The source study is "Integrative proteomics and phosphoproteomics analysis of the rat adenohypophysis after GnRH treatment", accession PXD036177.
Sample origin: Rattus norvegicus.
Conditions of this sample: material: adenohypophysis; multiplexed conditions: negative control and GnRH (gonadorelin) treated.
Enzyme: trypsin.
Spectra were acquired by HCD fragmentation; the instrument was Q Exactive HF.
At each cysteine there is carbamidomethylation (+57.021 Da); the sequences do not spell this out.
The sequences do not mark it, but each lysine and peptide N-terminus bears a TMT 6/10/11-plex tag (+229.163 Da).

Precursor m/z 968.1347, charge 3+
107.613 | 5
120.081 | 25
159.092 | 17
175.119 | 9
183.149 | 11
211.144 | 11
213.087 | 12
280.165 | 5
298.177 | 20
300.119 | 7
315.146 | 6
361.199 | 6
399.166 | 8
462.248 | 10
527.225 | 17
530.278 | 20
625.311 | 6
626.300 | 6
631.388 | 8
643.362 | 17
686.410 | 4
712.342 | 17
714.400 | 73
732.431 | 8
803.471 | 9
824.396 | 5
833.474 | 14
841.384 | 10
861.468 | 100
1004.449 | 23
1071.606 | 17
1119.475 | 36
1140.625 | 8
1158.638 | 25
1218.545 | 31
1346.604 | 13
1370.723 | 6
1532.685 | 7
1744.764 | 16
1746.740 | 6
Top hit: GQDLAFPLSPDWQVDYESYTWR
Estimated confidence: almost certain
Also possible: none close
Modifications: only the fixed ones
Monoisotopic mass: 2901.3813 Da
Mass error: +0.3 ppm
Intensity explained: 92%
Bonds covered: 17 of 21
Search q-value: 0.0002
Observed mass: 2901.382 Da
Residues the ladder does not order: G1-D3, P7-L8, P10-D11
Marked peaks: 861.468 -> b6, 714.400 -> b5, 1119.475 -> y8, 1218.545 -> y9, 120.081 -> immonium F, 1158.638 -> b9, 1004.449 -> y7, 530.278 -> b3, 298.177 -> internal PLS, 159.092 -> immonium W, 712.342 -> y5, 643.362 -> b4, 1071.606 -> b8, 527.225 -> internal PDWQ, 1744.764 -> y13, 833.474 -> a6, 1346.604 -> y10, 213.087 -> internal PD, 183.149 -> internal PL-CO, 211.144 -> internal PL, 841.384 -> y6, 462.248 -> y3, 175.119 -> y1, 399.166 -> internal PDW, 1140.625 -> b9-H2O, 1532.685 -> y11, 300.119 -> internal SPD, 625.311 -> y4, 361.199 -> y2, 1370.723 -> b11, 315.146 -> internal WQ, 280.165 -> internal PLS-H2O